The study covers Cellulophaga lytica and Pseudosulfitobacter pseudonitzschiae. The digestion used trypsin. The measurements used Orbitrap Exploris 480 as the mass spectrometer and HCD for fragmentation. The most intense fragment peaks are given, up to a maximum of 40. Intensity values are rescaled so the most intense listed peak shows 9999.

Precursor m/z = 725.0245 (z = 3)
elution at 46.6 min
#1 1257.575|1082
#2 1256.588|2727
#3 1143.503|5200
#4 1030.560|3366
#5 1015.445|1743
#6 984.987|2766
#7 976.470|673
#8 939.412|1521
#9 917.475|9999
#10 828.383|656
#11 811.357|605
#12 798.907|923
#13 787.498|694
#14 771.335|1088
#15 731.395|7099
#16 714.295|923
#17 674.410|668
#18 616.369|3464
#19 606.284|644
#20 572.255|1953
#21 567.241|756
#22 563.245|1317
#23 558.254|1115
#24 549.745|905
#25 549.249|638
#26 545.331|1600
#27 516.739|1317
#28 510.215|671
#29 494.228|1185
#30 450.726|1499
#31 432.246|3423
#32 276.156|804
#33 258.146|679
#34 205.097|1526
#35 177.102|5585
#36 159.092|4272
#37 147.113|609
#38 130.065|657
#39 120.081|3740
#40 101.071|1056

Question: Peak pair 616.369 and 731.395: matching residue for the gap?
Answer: Gap: 115.026 | Match: aspartate (D) | Residue mass: 115.027

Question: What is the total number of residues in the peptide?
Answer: Length: 19 residues.

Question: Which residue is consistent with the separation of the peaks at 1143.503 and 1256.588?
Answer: The two peaks differ by 113.085; this matches leucine or isoleucine (L/I), residue mass 113.084.

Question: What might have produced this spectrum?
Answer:
* GFGWEHGPFQIWDAIGVEK, probability 99%

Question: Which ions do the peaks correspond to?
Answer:
147.113 y1
276.156 y2
432.246 y4
545.331 y5
616.369 y6
731.395 y7
917.475 y8
1030.560 y9
798.907 y14²⁺
984.987 y17²⁺
205.097 b2
714.295 b6
1015.445 b9
1143.503 b10
572.255 b10²⁺
1256.588 b11
258.146 y2-H2O
450.726 y8-NH3²⁺
976.470 y17-NH3²⁺
563.245 b10-H2O²⁺
177.102 a2
510.215 internal-GWEH
101.071 immonium Q
120.081 immonium F
159.092 immonium W

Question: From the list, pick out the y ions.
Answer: y1, y2, y4, y5, y6, y7, y8, y9, y14 and y17.